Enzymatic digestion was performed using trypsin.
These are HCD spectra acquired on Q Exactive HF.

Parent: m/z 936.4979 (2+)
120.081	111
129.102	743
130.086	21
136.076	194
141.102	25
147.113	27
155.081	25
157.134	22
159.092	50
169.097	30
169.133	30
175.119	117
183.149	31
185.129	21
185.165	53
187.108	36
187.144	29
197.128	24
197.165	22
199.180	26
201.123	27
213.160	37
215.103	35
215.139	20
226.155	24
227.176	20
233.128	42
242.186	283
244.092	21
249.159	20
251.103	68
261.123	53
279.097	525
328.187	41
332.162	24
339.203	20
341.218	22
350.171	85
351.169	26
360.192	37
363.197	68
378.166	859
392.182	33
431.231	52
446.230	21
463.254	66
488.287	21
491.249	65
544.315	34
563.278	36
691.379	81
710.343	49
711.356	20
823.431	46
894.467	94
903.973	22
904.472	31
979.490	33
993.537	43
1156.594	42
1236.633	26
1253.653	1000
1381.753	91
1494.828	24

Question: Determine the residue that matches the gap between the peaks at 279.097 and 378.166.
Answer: The gap amounts to 99.069; the matching residue is valine (V) at residue mass 99.068.

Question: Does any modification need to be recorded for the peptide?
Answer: Negative.

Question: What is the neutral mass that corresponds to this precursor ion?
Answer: 1870.981 Da [(m/z − 1.00728) × 2].

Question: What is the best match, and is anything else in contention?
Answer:
1) YDVLKPYVAIFAESTR (0.99)

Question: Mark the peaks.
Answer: F immonium (120.081); Y immonium (136.076); internal AI-CO (157.134); y1 (175.119); internal AI (185.129); internal VL-CO (185.165); internal DV-CO (187.108); internal VL (213.160); internal DV (215.103); internal KP (226.155); internal PY-CO (233.128); internal LK (242.186); a2 (251.103); internal PY (261.123); b2 (279.097); internal DVL (328.187); a3 (350.171); internal PYV (360.192); y3 (363.197); b3 (378.166); internal PYVA (431.231); a4 (463.254); internal KPYV (488.287); b4 (491.249); internal PYVAI (544.315); y5 (563.278); y12++ (691.379); y6 (710.343); y7 (823.431); y8 (894.467); y9 (993.537); y10 (1156.594); y11-NH3 (1236.633); y11 (1253.653); y12 (1381.753); y13 (1494.828)